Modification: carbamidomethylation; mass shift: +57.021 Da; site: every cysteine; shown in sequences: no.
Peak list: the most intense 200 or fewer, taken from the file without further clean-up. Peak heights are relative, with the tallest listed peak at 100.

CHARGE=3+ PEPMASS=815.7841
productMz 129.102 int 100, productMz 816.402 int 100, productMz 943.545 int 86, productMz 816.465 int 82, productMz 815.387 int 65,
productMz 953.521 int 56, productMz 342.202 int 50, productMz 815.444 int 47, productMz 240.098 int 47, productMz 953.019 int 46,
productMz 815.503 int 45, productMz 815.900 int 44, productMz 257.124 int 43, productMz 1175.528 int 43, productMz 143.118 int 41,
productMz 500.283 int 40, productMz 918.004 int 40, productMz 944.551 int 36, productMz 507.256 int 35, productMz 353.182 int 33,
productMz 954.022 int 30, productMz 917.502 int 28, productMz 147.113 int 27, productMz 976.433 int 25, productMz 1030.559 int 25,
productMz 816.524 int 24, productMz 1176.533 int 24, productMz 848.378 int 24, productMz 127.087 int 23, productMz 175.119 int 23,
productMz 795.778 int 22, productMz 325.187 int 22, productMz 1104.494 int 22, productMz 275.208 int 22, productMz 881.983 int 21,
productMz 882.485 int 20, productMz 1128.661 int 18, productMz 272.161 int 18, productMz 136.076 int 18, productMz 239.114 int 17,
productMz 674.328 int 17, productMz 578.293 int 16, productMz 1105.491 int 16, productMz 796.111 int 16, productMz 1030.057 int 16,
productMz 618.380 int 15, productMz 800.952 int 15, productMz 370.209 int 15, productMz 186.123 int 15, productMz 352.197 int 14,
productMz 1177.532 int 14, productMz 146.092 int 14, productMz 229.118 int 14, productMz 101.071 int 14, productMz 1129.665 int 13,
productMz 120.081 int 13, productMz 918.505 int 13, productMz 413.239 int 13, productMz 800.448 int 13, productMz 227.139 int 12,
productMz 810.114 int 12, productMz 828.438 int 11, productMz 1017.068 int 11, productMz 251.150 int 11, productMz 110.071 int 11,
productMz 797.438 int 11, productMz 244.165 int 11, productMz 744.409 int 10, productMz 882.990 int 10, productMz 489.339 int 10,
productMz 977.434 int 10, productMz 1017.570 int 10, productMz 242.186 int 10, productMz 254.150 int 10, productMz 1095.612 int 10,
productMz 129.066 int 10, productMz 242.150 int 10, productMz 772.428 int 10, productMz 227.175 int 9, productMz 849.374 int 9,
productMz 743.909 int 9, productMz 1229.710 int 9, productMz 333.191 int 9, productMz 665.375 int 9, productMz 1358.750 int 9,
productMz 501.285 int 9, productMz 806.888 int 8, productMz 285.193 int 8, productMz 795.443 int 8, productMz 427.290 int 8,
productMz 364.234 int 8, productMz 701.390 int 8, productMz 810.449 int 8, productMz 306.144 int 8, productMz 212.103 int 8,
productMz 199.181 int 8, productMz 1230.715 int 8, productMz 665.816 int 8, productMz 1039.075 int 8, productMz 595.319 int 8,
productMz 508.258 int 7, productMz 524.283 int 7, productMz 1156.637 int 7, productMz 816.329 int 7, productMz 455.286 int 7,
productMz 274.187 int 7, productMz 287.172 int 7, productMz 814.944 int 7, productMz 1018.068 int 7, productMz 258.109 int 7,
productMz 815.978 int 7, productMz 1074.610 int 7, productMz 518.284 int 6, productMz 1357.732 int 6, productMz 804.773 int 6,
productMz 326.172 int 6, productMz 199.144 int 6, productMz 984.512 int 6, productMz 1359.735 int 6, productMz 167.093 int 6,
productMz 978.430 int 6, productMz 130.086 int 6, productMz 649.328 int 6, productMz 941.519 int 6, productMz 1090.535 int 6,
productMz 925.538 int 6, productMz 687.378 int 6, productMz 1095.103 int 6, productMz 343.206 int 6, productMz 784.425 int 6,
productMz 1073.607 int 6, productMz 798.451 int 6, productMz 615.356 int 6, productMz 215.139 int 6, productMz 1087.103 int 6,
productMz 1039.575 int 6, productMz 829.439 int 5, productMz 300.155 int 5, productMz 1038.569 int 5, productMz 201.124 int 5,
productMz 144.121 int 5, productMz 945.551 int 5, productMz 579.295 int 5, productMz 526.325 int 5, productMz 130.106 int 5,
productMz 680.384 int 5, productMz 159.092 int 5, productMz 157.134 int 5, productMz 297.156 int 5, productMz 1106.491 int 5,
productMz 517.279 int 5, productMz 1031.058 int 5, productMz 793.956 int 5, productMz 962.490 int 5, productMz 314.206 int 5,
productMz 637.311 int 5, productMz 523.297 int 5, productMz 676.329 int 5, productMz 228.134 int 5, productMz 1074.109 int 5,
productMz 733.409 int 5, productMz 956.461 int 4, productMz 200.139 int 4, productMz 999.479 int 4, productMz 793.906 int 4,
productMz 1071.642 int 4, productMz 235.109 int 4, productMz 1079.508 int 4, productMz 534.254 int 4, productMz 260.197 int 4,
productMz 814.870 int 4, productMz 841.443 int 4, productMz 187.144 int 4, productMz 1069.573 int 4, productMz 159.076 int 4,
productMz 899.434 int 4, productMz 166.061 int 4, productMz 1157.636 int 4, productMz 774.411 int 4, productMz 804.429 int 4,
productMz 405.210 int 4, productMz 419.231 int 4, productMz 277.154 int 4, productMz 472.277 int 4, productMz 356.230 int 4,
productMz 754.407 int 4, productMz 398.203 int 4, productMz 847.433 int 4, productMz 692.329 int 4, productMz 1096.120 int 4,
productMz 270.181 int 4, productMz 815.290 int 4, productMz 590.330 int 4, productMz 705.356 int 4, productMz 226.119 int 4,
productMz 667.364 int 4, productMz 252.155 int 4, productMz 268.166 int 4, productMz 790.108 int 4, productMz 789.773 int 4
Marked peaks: 147.113 = y1 +K | 275.208 = y2 +K | 489.339 = y4 +TL | 618.380 = y5 +E | 733.409 = y6 +D | 943.545 = y8 +PL | 472.277 = y8^2+ | 1071.642 = y9 +K | 1128.661 = y10 +G | 1229.710 = y11 +T | 615.356 = y11^2+ | 1358.750 = y12 +E | 743.909 = y13^2+ +Q | 800.448 = y14^2+ +L | 881.983 = y15^2+ +Y | 917.502 = y16^2+ +A | 953.019 = y17^2+ +A | 1038.569 = y18^2+ +K(+43.01) | 1095.103 = y19^2+ +I | 257.124 = b2 +QQ | 370.209 = b3 +I | 129.102 = y1-18 | 130.086 = y1-17 | 925.538 = y8-18 | 1030.057 = y18-17^2+ | 239.114 = b2-18 | 240.098 = b2-17 | 352.197 = b3-18 | 353.182 = b3-17 | 523.297 = b4-18 | 524.283 = b4-17 | 595.319 = b5-17 | 665.375 = b6-18 | 333.191 = b6-18^2+ | 828.438 = b7-18 | 941.519 = b8-18 | 1069.573 = b9-18 | 101.071 = a1 | 810.114 = parent-17^3+ | 287.172 = int. TGK | 306.144 = int. AAY | 326.172 = int. PLD | 356.230 = int. IK(+43.01)A | 405.210 = int. YLQ | 419.231 = int. AAYL | 534.254 = int. YLQE | 136.076 = Imm-Y | 130.106 = y1-18 M+1 | 744.409 = y13^2+ M+1 | 800.952 = y14^2+ M+1 | 810.449 = parent-17^3+ M+1 | 829.439 = b7-18 M+1 | 882.485 = y15^2+ M+1 | 882.990 = y15^2+ M+2 | 918.004 = y16^2+ M+1 | 918.505 = y16^2+ M+2 | 944.551 = y8 M+1 | 945.551 = y8 M+2 | 953.521 = y17^2+ M+1 | 954.022 = y17^2+ M+2 | 1030.559 = y18-17^2+ M+1 | 1031.058 = y18-17^2+ M+2 | 1039.075 = y18^2+ M+1 | 1039.575 = y18^2+ M+2 | 1095.612 = y19^2+ M+1 | 1096.120 = y19^2+ M+2 | 1129.665 = y10 M+1 | 1230.715 = y11 M+1
Shortlist: {"QQIK(+43.01)AAYLQETGKPLDETLKK": "confident"}
Mods: carbamylation on K4
Mass error: +1.2 ppm
Intensity explained: 41%
Bonds covered: 17 of 20
Source protein: Annexin A1 (ANXA1, P04083)
Organism: Homo sapiens
Measured neutral mass: 2444.330 Da
Residues whose order the peaks leave open: P14-L15, T18-L19

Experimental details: The biological material was derived from Homo sapiens. Enzyme used for proteolysis: trypsin. Fragmentation by HCD.